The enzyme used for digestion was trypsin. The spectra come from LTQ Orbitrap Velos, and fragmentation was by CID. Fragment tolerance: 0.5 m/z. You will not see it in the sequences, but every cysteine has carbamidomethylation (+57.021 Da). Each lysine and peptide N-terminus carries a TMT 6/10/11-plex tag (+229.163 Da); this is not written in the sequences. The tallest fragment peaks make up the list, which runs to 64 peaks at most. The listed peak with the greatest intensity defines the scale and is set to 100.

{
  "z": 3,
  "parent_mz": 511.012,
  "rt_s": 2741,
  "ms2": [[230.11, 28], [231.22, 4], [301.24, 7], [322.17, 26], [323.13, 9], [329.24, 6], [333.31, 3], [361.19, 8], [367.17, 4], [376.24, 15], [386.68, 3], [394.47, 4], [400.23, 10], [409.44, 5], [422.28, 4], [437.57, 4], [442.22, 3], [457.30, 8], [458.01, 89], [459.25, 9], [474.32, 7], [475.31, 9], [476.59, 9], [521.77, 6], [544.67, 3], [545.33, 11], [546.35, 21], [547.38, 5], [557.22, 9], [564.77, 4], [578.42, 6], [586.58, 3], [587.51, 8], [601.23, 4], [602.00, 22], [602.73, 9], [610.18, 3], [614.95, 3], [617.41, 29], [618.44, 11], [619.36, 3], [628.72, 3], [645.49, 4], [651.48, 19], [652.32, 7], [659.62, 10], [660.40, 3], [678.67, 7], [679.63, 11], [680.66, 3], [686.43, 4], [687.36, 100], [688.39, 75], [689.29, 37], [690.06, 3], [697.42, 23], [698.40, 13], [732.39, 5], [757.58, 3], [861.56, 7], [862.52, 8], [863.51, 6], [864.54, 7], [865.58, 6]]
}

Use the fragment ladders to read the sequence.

From precursor m/z 511.012 and charge 3+, the neutral mass comes to 1530.014 Da.

y-ion ladder, read starting at the C-terminus, from H2O plus a proton (19.018):
y1 376.24: +357.22 = K(+229.16)
y3 546.35: +170.11 = a mass that would fit A + V, or G + L/I
y4 617.41: +71.06 = A
y5 732.39: +114.98 = D
Step from the final y ion to the whole peptide (MH+): 798.63 = residues left unassigned

From the N-terminus, the b series, with one proton (1.007) as its origin:
b1 329.24: +328.23 = V with the terminal +229.16
b2 442.22: +112.98 = L/I

Joining the ladders at b 442.22 and y 732.39: 357.42 = K(+229.16)

Sequence with mass gaps: VLKDA(170.11 Da)K. Mass does not tell L from I, so L stands for either.

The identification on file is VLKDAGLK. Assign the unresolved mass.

170.11 = GL (calculated 170.106)
The peptide's calculated mass is 1530.011 Da.

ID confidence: confident
Ions assigned: 301.24 [a1+]; 329.24 [b1+]; 376.24 [y1+]; 400.23 [b3++]; 442.22 [b2+]; 458.01 [b4++]; 521.77 [b6++]; 545.33 [y6++]; 546.35 [y3+]; 547.38 [y3+ M+1]; 578.42 [b7++]; 602.00 [y7++]; 617.41 [y4+]; 618.44 [y4+ M+1]; 732.39 [y5+]